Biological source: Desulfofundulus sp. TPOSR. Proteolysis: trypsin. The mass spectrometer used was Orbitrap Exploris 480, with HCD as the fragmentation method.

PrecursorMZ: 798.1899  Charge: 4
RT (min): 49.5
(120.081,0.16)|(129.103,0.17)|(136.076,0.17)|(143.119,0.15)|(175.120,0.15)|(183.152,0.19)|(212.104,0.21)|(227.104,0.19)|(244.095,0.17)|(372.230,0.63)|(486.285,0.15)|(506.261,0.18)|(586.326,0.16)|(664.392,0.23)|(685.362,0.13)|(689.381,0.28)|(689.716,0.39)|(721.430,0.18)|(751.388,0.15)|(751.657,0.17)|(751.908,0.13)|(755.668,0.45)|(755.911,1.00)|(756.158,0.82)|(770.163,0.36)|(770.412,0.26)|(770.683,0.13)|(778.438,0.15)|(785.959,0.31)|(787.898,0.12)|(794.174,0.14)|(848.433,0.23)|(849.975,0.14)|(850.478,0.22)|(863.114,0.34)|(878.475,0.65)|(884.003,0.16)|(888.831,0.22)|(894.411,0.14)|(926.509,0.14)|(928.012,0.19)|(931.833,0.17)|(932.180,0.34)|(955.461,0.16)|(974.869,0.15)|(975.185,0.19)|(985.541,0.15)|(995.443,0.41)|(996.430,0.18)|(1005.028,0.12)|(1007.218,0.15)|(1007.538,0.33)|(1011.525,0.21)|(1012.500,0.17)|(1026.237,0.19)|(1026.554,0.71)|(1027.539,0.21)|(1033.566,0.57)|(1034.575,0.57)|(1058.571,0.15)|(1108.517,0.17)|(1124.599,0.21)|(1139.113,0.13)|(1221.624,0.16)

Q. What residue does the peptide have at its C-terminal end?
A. Arginine [R].

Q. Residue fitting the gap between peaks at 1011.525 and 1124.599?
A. The interval measures 113.074 and matches leucine or isoleucine (L/I), residue mass 113.084.

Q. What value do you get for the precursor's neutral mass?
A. M = (m/z − 1.00728) × 4 = 3188.730 Da.

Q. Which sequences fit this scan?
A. LGPEEITRDIPNVGEEILKDLDERGIIR
Estimated probability: 99%

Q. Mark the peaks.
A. a2 at 143.119, y1 at 175.120, y6 2+ at 372.230, y8 2+ at 486.285, b9 2+ at 506.261, y11 2+ at 664.392, y18 3+ at 689.381, y18 3+ 13C at 689.716, y14 2+ at 849.975, y14 2+ 13C at 850.478, y15 2+ at 878.475, y23 3+ at 888.831, y16 2+ at 928.012, y24 3+ at 931.833, y25 3+ at 974.869, y26 3+ at 1007.218, b9 at 1011.525, y18 2+ at 1033.566, b10 at 1124.599, y20-NH3 2+ at 1139.113

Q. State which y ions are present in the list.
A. y1, y6, y8, y11, y14, y15, y16, y18, y23, y24, y25 and y26.

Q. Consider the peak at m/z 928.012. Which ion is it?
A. The peak at m/z 928.012 belongs to y16 2+, i.e. the last 16 residues (VGEEILKDLDERGIIR), charge 2+.

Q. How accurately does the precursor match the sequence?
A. The calculated m/z comes out at 798.1833, for an error of +8.3 ppm.

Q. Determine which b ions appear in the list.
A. b9 and b10.